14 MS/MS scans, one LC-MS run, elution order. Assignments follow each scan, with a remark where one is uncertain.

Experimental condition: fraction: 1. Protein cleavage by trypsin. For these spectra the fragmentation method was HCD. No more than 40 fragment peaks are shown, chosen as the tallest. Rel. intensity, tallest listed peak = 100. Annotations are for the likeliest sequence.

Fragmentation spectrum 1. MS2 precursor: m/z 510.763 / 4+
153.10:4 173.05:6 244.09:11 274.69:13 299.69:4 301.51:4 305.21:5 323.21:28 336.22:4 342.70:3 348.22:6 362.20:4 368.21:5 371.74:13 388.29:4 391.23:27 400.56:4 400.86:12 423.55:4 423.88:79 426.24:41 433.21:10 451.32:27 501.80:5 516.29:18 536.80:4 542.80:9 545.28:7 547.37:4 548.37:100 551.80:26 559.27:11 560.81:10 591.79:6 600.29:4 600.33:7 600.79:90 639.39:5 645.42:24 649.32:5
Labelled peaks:
274.69 → y2++
299.69 → b2++
305.21 → whole tag
323.21 → y3++
348.22 → b3++
371.74 → y4++
426.24 → b5-H3PO4++
451.32 → y1
548.37 → y2
559.27 → b7++
600.79 → b8-H3PO4++
645.42 → y3
649.32 → b9-H3PO4++
Likeliest peptide: [TMTpro]-HRPSS[Phospho]PAT[Phospho]PPPK[TMTpro] [high]; else [TMTpro]-HRPS[Phospho]SPAT[Phospho]PPPK[TMTpro] [very low]
Positional isomers that this scan does not fully resolve.

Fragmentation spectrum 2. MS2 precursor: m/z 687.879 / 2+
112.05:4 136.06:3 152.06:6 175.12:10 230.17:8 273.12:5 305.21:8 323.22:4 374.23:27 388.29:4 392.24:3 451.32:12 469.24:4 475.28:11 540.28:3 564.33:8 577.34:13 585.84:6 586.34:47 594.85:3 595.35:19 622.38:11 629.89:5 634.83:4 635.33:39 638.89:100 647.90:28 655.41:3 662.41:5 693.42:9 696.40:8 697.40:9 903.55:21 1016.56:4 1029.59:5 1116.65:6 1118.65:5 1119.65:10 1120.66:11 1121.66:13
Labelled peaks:
305.21 → whole tag
451.32 → y1
622.38 → y3
638.89 → p-H3PO4++
655.41 → b4-H3PO4
693.42 → y4
903.55 → y6
Likeliest peptide: [TMTpro]-S[Phospho]PLAGNK[TMTpro] [low]

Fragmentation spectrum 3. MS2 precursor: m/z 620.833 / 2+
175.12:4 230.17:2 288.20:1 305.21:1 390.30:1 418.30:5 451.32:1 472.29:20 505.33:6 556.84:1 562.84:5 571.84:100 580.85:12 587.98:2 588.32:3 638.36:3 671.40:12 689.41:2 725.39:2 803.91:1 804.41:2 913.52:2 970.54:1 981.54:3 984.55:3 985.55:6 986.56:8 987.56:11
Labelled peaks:
175.12 → y1
288.20 → y2
305.21 → whole tag
390.30 → a1
418.30 → b1
472.29 → y4
505.33 → b2
571.84 → p-H3PO4++
638.36 → y6-H3PO4
671.40 → b4-H3PO4
725.39 → y7-H3PO4
Likeliest peptide: [TMTpro]-LSPS[Phospho]PSLR [high]

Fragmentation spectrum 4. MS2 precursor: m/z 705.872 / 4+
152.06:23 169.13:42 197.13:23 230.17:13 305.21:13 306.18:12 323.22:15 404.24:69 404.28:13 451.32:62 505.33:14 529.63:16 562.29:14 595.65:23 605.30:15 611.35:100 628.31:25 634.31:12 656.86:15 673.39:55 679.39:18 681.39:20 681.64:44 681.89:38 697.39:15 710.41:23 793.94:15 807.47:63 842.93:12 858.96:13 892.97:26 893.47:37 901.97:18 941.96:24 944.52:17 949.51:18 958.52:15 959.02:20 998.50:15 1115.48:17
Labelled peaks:
169.13 → internal PV-CO
197.13 → internal PV
305.21 → whole tag
306.18 → y2++
404.24 → y4++
451.32 → y1
562.29 → b9+++
605.30 → b10+++
611.35 → y2
634.31 → b11+++
710.41 → y3
793.94 → b9-H3PO4++
807.47 → y4
842.93 → b9++
901.97 → b11-H3PO4++
941.96 → b11-H2O++
958.52 → b12-H3PO4++
959.02 → b12-H3PO4++ isotope
998.50 → b12-H2O++
Likeliest peptide: [TMTpro]-K[TMTpro]PRPS[Phospho]EADDESLPVC[Carbamidomethyl]K[TMTpro] [moderate]

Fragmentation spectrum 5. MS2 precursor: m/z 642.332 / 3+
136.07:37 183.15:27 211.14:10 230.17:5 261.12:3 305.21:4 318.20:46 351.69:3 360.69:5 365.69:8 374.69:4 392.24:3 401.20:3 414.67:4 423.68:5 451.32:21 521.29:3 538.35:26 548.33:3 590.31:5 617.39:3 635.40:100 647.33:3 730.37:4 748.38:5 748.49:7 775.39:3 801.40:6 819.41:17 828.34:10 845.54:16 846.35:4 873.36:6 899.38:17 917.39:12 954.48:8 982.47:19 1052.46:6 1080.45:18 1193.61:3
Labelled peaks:
136.07 → Imm-Y
183.15 → internal PL-CO
211.14 → internal PL
261.12 → internal YP
305.21 → whole tag
318.20 → y3++
392.24 → b1
451.32 → y1
521.29 → b2
538.35 → y2
590.31 → b3-H3PO4
617.39 → y3-H2O
635.40 → y3
647.33 → b4-H3PO4
748.38 → b5-H3PO4
748.49 → y4
819.41 → b6-H3PO4
828.34 → b5-H2O
845.54 → y5
846.35 → b5
899.38 → b6-H2O
917.39 → b6
982.47 → b7-H3PO4
1052.46 → a7
1080.45 → b7
Likeliest peptide: [TMTpro]-SES[Phospho]GTAYPLPSK[TMTpro] [very high]

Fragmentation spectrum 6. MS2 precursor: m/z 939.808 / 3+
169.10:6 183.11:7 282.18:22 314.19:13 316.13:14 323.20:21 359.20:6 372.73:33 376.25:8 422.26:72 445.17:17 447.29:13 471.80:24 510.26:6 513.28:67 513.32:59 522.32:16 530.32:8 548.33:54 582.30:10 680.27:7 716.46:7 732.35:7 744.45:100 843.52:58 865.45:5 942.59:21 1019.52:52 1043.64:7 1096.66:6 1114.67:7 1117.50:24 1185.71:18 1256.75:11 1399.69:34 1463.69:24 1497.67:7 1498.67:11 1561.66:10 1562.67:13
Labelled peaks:
169.10 → internal AP
316.13 → internal PAM[Oxidation]
359.20 → y3
376.25 → b1
445.17 → internal PAM[Oxidation]E
447.29 → b2
510.26 → y11-H3PO4++
513.28 → y5
530.32 → b3-H2O
548.33 → b3
582.30 → y6-H3PO4
680.27 → y6
716.46 → a5
732.35 → y15-H3PO4++
744.45 → b5
843.52 → b6
865.45 → y9-H3PO4
942.59 → b7
1019.52 → y11-H3PO4
1043.64 → b8
1096.66 → b9-H2O
1114.67 → b9
1117.50 → y11
1185.71 → b10
1256.75 → b11
1463.69 → y15-H3PO4
1497.67 → y15-CH4SO
1498.67 → y15-CH4SO isotope
1561.66 → y15
1562.67 → y15 isotope
Likeliest peptide: [TMTpro]-AATPVVVTAAAPAM[Oxidation]EPGPSVS[Phospho]PGPSR [very high]

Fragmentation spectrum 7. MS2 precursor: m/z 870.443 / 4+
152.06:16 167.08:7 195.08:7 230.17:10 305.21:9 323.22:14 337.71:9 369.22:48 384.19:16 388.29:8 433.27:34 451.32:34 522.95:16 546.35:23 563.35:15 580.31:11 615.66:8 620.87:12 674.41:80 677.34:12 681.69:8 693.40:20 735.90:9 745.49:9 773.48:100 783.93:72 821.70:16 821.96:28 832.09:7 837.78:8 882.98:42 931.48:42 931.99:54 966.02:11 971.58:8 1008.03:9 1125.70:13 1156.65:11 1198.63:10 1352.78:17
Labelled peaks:
305.21 → whole tag
369.22 → y3
384.19 → internal PTGQ
433.27 → b1
522.95 → y12+++
546.35 → b2
563.35 → y7++
620.87 → y8++
674.41 → b3
693.40 → y6
745.49 → a4
773.48 → b4
783.93 → y12++
882.98 → y14++
966.02 → y16-H3PO4++
971.58 → b6
1125.70 → y7
1156.65 → b8
1352.78 → b10-H3PO4
Likeliest peptide: [TMTpro]-QLQVPTGQLT[Phospho]PS[Phospho]PTPGGDDK[TMTpro]PQVPPR [high]

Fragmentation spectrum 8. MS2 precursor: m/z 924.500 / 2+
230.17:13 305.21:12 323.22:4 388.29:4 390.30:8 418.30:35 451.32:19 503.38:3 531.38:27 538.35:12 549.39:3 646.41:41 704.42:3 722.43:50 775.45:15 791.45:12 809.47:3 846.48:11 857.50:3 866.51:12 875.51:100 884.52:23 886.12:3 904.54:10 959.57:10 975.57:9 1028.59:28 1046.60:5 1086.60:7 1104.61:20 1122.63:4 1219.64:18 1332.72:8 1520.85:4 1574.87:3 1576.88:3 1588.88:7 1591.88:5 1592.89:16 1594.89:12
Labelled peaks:
305.21 → whole tag
390.30 → a1
418.30 → b1
451.32 → y1
503.38 → a2
531.38 → b2
538.35 → y2
646.41 → b3
704.42 → y4-H2O
722.43 → y4
775.45 → b4
791.45 → y5-H3PO4
846.48 → b5
875.51 → p-H3PO4++
904.54 → y6-H3PO4
959.57 → b6
975.57 → y7-H3PO4
1028.59 → b7-H3PO4
1104.61 → y8-H3PO4
1219.64 → y9-H3PO4
1332.72 → y10-H3PO4
Likeliest peptide: [TMTpro]-LLDEALS[Phospho]PSSK[TMTpro] [very high]

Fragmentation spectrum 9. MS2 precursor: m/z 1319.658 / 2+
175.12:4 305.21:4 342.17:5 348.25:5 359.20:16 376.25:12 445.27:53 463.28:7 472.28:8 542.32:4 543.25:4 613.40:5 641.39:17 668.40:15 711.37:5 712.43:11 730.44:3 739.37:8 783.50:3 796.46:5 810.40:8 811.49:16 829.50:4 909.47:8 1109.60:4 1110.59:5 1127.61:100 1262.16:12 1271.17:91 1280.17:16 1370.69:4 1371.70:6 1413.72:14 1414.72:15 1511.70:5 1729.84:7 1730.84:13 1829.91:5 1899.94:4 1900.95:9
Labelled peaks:
175.12 → y1
305.21 → whole tag
342.17 → y3-NH3
348.25 → a1
359.20 → y3
376.25 → b1
445.27 → b2-H3PO4
472.28 → y4
542.32 → b3-H3PO4
543.25 → b2
641.39 → b4-H3PO4
668.40 → y6
711.37 → a4
712.43 → b5-H3PO4
739.37 → b4
796.46 → y7
810.40 → b5
811.49 → b6-H3PO4
909.47 → b6
1109.60 → y10-H2O
1110.59 → y10-NH3
1127.61 → y10
1370.69 → y13
1371.70 → y13 isotope
1413.72 → b14-H3PO4
1414.72 → b14-H3PO4 isotope
1511.70 → b14
1729.84 → y18
1730.84 → y18 isotope
1899.94 → y20
Likeliest peptide: [TMTpro]-AS[Phospho]PVAVGSSGAGADPSFQPVLPSR [very high]

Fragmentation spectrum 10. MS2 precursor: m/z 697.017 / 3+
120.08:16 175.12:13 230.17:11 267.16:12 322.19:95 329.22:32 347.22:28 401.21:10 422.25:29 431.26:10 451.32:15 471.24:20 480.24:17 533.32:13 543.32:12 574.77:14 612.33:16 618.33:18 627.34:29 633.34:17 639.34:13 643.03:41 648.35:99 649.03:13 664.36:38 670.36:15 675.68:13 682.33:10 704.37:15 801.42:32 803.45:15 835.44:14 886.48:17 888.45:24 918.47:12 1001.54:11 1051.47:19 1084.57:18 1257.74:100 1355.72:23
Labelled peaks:
120.08 → Imm-F
175.12 → y1
322.19 → y2
329.22 → b3-H3PO4++
401.21 → y7++
422.25 → b5-H3PO4++
471.24 → b5++
480.24 → internal PPLGD
664.36 → p-H3PO4+++
675.68 → p-CH4SO+++
704.37 → y6
801.42 → y7
835.44 → b13-H3PO4++
888.45 → y8
1001.54 → y9
1084.57 → y10-CH4SO
Likeliest peptide: [TMTpro]-RLT[Phospho]ADM[Oxidation]ISPPLGDFR [very high]

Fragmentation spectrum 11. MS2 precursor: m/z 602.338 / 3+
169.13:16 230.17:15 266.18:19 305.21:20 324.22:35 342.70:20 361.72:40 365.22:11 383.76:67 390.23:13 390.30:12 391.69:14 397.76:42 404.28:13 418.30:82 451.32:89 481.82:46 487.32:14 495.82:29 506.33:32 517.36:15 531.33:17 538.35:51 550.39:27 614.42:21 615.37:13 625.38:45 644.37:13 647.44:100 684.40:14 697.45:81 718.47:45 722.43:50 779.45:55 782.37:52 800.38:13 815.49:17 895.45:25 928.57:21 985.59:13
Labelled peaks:
305.21 → whole tag
361.72 → y4++
390.23 → y5++
451.32 → y1
487.32 → b2-H3PO4
538.35 → y2
615.37 → b3-H3PO4
625.38 → y3
722.43 → y4
779.45 → y5
782.37 → b4-H2O
800.38 → b4
815.49 → b5-H3PO4
895.45 → b5-H2O
928.57 → b6-H3PO4
985.59 → b7-H3PO4
Likeliest peptide: [TMTpro]-S[Phospho]LQSLLGPSSK[TMTpro] [high]

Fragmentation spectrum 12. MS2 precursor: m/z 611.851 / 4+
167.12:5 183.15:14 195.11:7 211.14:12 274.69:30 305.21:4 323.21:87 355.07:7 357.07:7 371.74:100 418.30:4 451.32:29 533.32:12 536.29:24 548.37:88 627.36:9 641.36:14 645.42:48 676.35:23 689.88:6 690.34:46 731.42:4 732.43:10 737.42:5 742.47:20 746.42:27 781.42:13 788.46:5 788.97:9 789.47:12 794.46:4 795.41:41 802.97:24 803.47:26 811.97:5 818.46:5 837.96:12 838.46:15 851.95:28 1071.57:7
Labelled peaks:
167.12 → internal PP-CO
183.15 → internal PI-CO
195.11 → internal PP
211.14 → internal PI
274.69 → y2++
305.21 → whole tag
323.21 → y3++
371.74 → y4++
418.30 → b1
451.32 → y1
533.32 → b2
536.29 → b7-H3PO4++
548.37 → y2
641.36 → b9-H3PO4++
645.42 → y3
689.88 → b10-H3PO4++
690.34 → b9++
742.47 → y4
746.42 → b11-H3PO4++
795.41 → b11++
802.97 → b12-H3PO4++
803.47 → b12-H3PO4++ isotope
818.46 → b4
851.95 → b12++
1071.57 → b7-H3PO4
Likeliest peptide: [TMTpro]-LDERPSS[Phospho]PIPLLPPPK[TMTpro] [moderate]; else [TMTpro]-LDERPS[Phospho]SPIPLLPPPK[TMTpro] [very low]
Positional isomers that this scan does not fully resolve.

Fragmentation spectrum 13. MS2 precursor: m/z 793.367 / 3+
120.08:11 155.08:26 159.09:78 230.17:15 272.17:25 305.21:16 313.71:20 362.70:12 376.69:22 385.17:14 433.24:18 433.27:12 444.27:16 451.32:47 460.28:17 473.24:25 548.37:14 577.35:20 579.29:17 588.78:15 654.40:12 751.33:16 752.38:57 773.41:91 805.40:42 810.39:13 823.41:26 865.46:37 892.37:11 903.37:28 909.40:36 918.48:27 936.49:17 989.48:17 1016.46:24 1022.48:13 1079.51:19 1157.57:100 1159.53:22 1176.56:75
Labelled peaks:
155.08 → internal PG
159.09 → Imm-W
272.17 → y2
305.21 → whole tag
473.24 → y4
588.78 → y11++
751.33 → y6
805.40 → b6-H3PO4
892.37 → y8-NH3
903.37 → b6
909.40 → y8
918.48 → b7-H3PO4
1016.46 → b7
1022.48 → y9
1079.51 → y10
1159.53 → y11-NH3
1176.56 → y11
Likeliest peptide: [TMTpro]-SATS[Phospho]GDIWPGLSAYDNSPR [very low]; else [TMTpro]-SAT[Phospho]SGDIWPGLSAYDNSPR [very low]; else [TMTpro]-S[Phospho]ATSGDIWPGLSAYDNSPR [very low]
Positional isomers that this scan does not fully resolve.

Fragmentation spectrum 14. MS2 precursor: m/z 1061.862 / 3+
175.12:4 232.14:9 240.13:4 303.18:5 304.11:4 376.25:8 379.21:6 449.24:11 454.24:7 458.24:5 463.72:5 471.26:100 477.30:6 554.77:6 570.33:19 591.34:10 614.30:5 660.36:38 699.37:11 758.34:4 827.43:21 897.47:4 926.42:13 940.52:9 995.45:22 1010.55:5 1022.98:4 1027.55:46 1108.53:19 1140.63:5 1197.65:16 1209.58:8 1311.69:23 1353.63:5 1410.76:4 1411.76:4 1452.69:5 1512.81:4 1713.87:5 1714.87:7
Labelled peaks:
175.12 → y1
232.14 → y2
240.13 → internal PAA
303.18 → y3
304.11 → internal SDT
376.25 → b1
454.24 → y5-NH3
471.26 → y5
477.30 → b2
570.33 → y6
591.34 → b3
660.36 → b4-H3PO4
699.37 → y7
758.34 → b4
827.43 → y8
926.42 → b6
940.52 → y9
995.45 → b7-H2O
1027.55 → y10
1108.53 → b8-H2O
1140.63 → y11
1197.65 → y12
1209.58 → b9-H2O
1311.69 → y13
1353.63 → b11-H2O
1410.76 → y14
1411.76 → y14 isotope
1452.69 → b12-H2O
1713.87 → y17
1714.87 → y17 isotope
Likeliest peptide: [TMTpro]-ATNS[Phospho]PASITGSVSDTVNGISIQEVPAAGR [very high]